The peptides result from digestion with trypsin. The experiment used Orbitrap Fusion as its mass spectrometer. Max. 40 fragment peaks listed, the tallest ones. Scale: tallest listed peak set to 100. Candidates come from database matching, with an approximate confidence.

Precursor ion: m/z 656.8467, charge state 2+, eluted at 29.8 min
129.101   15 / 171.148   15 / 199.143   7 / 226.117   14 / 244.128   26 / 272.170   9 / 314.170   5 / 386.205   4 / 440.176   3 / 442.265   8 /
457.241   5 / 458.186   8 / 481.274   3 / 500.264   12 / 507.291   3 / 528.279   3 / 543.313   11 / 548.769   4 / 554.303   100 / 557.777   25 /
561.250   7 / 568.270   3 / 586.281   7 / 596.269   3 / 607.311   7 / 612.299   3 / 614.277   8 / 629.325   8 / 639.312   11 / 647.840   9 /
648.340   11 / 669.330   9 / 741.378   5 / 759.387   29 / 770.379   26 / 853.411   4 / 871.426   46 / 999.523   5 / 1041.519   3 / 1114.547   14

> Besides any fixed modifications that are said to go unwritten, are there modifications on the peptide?
No, none.

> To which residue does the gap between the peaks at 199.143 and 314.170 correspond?
They sit 115.027 apart, and that matches aspartate (D) (residue mass 115.027).

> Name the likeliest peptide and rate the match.
VVDKTTDPANPR
Confidence: confident

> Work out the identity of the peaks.
554.303 (y5), 871.426 (y8), 759.387 (b7), 770.379 (y7), 244.128 (int. DK), 557.777 (y10(2+)), 171.148 (a2), 1114.547 (y10), 500.264 (y9(2+)), 543.313 (b5), 648.340 (parent-H2O(2+) isotope), 647.840 (parent-H2O(2+)), 272.170 (y2), 669.330 (y6), 442.265 (b4), 607.311 (y11(2+)), 199.143 (b2), 999.523 (y9), 314.170 (b3), 741.378 (b7-H2O), 853.411 (y8-H2O), 548.769 (y10-H2O(2+)), 1041.519 (b10)

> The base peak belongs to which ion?
Identity of m/z 554.303: y5 - the last 5 residues (PANPR), charge 1+.

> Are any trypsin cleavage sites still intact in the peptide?
The enzyme failed to cut after K4, giving a count of 1.